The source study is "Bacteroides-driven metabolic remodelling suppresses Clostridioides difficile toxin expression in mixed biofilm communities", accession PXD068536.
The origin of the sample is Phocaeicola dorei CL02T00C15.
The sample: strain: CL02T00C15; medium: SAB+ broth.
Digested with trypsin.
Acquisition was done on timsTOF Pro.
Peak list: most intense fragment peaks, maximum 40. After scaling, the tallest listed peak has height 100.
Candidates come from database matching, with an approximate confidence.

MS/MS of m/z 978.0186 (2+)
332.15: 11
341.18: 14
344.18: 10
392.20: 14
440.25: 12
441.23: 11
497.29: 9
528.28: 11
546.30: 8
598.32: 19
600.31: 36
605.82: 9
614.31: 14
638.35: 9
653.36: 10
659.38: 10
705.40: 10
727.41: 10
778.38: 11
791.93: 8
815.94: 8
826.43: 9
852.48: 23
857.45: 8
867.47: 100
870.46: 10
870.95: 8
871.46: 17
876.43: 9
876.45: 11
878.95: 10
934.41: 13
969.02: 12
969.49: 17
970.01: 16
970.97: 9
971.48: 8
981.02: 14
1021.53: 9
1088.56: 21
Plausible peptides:
1. ALFDVLDTNVPGLPQAER (prob. 60%)
Observed mass: 1954.023 Da
Matched peaks: 600.31 [y5] | 867.47 [y8] | 546.30 [b5] | 659.38 [b6] | 1088.56 [b10] | 528.28 [b5-H2O] | 857.45 [b8-H2O] | 971.48 [b9-H2O]